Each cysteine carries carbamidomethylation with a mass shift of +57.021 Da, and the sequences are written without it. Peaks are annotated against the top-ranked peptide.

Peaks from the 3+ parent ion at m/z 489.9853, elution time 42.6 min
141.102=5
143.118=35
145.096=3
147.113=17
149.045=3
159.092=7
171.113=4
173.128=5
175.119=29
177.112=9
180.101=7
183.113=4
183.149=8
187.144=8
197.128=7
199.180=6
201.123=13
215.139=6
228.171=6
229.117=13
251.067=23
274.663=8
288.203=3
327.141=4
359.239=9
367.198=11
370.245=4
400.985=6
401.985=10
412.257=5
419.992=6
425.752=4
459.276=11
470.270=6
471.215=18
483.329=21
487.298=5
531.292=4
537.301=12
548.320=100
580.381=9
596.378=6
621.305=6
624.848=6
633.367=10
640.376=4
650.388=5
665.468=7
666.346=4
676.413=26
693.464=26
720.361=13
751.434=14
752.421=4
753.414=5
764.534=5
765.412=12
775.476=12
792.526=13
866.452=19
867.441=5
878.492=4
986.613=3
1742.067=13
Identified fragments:
y1	175.119
y2	288.203
y4	548.320
y4 2+	274.663
y5	676.413
y6	775.476
b3	370.245
b4	483.329
b5	580.381
b6	693.464
b7	792.526
y4-NH3	531.292
b3-NH3 2+	177.112
a6	665.468
a7	764.534
Potential peptides:
- VK[Methyl]QLPLVKPYLR (65%)
Observed mass: 1466.934 Da

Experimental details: The sample analysed here came from Homo sapiens. Experimental condition: material: laser-microdissected glomeruli (FFPE kidney biopsy); clinical group: C3 glomerulonephritis. Protease: trypsin.